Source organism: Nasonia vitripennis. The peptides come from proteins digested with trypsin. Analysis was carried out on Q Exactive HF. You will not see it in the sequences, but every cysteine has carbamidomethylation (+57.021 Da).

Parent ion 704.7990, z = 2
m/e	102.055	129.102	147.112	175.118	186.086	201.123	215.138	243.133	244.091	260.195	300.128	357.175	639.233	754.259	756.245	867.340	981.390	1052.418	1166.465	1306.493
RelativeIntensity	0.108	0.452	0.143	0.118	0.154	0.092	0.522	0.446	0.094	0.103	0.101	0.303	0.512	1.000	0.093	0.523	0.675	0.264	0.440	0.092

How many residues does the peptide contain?
The peptide is 12 residues long.

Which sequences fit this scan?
{"LENANLDCCSGR": 0.99}

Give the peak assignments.
754.26 [y6] | 981.39 [y8] | 867.34 [y7] | 215.14 [a2] | 639.23 [y5] | 243.13 [b2] | 1166.47 [y10] | 357.18 [b3] | 1052.42 [y9] | 186.09 [internal-NA] | 175.12 [y1] | 102.06 [immonium E] | 300.13 [internal-NAN] | 244.09 [internal-EN]